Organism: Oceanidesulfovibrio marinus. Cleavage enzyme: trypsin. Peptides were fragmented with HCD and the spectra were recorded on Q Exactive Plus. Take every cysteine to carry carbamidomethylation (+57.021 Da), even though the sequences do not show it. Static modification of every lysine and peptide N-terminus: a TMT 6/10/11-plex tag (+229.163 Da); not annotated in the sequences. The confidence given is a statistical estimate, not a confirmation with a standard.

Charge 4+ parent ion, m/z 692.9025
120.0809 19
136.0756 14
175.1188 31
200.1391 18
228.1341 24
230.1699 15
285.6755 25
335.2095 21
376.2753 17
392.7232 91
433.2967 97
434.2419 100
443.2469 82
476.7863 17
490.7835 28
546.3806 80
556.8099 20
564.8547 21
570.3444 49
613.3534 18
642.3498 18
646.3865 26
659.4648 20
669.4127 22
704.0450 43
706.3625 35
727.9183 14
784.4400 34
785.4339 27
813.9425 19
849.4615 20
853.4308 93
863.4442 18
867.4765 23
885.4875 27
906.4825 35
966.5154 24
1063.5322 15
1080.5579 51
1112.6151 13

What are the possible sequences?
EKDALLYYDGANLNAILGK, secure

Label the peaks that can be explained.
  136.0756 Y immonium
  230.1699 cleaved tag
  376.2753 y1
  433.2967 y2
  546.3806 y3
  564.8547 b6++
  646.3865 b7++
  659.4648 y4
  727.9183 b8++
  785.4339 b9++
  813.9425 b10++
  849.4615 b11++
  906.4825 b12++